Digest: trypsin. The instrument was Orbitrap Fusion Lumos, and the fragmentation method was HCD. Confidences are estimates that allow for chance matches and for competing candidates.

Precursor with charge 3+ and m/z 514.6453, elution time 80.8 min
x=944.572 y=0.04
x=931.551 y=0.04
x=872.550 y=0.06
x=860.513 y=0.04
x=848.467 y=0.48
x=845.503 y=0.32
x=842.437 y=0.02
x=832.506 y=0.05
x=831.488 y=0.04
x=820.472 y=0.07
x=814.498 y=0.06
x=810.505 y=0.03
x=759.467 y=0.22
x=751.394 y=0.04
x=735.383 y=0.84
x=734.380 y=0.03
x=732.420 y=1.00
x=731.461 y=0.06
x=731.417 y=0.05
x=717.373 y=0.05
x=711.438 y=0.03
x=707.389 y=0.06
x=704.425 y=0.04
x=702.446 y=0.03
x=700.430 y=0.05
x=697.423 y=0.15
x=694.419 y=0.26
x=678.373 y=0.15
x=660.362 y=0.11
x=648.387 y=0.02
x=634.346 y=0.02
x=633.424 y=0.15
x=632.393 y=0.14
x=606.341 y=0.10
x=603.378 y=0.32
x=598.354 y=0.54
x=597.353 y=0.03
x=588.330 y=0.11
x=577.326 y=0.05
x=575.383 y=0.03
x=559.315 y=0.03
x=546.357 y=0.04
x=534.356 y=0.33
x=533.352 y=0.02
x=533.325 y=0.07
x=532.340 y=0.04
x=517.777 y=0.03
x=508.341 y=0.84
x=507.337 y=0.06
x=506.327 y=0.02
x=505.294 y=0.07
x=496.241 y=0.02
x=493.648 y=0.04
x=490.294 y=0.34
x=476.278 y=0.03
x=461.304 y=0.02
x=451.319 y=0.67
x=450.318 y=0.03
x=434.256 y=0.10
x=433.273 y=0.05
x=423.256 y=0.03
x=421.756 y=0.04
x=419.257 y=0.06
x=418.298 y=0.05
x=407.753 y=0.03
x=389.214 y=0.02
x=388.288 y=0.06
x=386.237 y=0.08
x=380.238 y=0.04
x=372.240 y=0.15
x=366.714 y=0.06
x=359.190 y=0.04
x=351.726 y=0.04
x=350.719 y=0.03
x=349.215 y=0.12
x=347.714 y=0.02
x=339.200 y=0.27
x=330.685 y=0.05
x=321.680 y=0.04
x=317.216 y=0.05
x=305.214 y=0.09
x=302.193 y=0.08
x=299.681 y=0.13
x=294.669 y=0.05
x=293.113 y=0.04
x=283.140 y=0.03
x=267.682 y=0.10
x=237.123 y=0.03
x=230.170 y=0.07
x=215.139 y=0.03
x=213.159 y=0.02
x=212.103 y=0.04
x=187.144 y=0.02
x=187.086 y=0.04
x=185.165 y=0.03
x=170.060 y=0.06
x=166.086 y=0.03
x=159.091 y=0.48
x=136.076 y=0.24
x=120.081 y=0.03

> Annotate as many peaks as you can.
451.319: y1+; 598.354: y2+; 299.681: y2++; 697.423: y3+; 349.215: y3++; 810.505: y4+; 419.257: b1+; 490.294: b2+; 603.378: b3+; 732.420: b4+; 845.503: b5+; 944.572: b6+; 534.356: y2-CH4SO+; 267.682: y2-CH4SO++; 633.424: y3-CH4SO+; 317.216: y3-CH4SO++; 575.383: a3+; 704.425: a4+; 305.214: cleaved tag

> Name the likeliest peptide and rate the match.
1) [TMTpro]-NALEIVM[Oxidation]K[TMTpro] [0.99]

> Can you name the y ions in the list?
y1, y2, y3 and y4.